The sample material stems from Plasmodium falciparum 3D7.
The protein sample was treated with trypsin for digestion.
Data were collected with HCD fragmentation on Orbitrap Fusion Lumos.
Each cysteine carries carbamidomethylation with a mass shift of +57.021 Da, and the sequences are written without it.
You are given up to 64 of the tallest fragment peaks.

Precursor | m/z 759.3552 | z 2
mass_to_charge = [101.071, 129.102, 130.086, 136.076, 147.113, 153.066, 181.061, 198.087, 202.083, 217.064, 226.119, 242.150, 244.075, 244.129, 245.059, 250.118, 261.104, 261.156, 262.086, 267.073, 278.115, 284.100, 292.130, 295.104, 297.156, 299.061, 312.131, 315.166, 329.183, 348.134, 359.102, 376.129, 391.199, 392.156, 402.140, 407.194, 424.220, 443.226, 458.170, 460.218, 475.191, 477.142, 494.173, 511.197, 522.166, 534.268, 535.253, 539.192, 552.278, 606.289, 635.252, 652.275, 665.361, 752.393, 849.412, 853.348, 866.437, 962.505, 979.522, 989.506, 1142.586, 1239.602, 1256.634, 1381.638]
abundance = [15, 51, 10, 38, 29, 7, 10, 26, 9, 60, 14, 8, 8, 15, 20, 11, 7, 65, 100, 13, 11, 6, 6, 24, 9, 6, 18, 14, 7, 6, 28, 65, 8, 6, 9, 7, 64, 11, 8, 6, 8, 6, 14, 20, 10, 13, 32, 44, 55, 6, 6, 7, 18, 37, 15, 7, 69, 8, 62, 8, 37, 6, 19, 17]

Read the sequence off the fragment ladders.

The precursor ion at m/z 759.3552 carries charge 2+, so its neutral mass is 1516.696 Da.

Beginning at water plus a proton (19.018), read the y ions from the C-terminus:
y1 147.113: +128.095 = K
y2 261.156: +114.043 = N
y3 424.220: +163.064 = Y
y4 552.278: +128.058 = Q
y5 665.361: +113.083 = L/I
y6 752.393: +87.032 = S
y7 866.437: +114.044 = N
y8 979.522: +113.085 = L/I
y9 1142.586: +163.064 = Y
y10 1256.634: +114.048 = N
Between the last y ion and the whole peptide (MH+): 261.07 = possibly C(+57.02) + T, or M(+15.99) + N

Beginning at a proton (1.007), read the b ions from the N-terminus:
b2 262.086: +261.079 = possibly C(+57.02) + T, or M(+15.99) + N
b3 376.129: +114.043 = N
b4 539.192: +163.063 = Y
b5 652.275: +113.083 = L/I
b7 853.348: +201.073 = possibly N + S

So far the sequence reads {261.079}NYLNSLQYNK, with masses in place of the unread parts. Each L may be isoleucine.

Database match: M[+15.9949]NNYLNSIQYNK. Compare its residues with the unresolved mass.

The gap of 261.079 is M[+15.9949]N, calculated 261.078.
Peptide mass: 1516.698 Da (calculated).

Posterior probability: 0.99
Peaks accounted for: 147.113: y1, 261.156: y2, 424.220: y3, 552.278: y4, 665.361: y5, 752.393: y6, 866.437: y7, 979.522: y8, 1142.586: y9, 1256.634: y10, 262.086: b2, 376.129: b3, 539.192: b4, 652.275: b5, 853.348: b7, 129.102: y1-H2O, 130.086: y1-NH3, 244.129: y2-NH3, 407.194: y3-NH3, 534.268: y4-H2O, 535.253: y4-NH3, 849.412: y7-NH3, 1239.602: y10-NH3, 198.087: b2-CH4SO, 244.075: b2-H2O, 245.059: b2-NH3, 312.131: b3-CH4SO, 359.102: b3-NH3, 475.191: b4-CH4SO, 522.166: b4-NH3, 635.252: b5-NH3, 348.134: a3, 511.197: a4, 202.083: internal NS, 242.150: internal IQ, 250.118: internal NY-CO, 278.115: internal NY, 292.130: internal QY, 297.156: internal LNS-H2O, 315.166: internal LNS, 329.183: internal SIQ, 391.199: internal NYL, 392.156: internal NNY, 443.226: internal NSIQ, 101.071: immonium Q, 136.076: immonium Y